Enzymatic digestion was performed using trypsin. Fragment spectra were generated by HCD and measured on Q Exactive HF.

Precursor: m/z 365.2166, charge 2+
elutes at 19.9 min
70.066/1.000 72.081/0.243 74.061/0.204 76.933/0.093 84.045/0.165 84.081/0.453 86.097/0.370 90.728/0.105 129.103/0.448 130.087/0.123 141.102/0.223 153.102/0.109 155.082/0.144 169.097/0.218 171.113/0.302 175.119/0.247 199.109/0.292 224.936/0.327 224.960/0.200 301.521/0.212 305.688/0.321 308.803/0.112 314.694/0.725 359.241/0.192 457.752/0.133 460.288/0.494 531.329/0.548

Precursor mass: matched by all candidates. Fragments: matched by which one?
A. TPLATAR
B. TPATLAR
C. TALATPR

Answer: B

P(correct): 0.98
Labelled peaks: imm(P) (70.066), a1 (74.061), imm(L/I) (86.097), PA-CO internal (141.102), PA internal (169.097), a2 (171.113), y1 (175.119), b2 (199.109), y6-H2O++ (305.688), y6++ (314.694), y3 (359.241), y4 (460.288), y5 (531.329)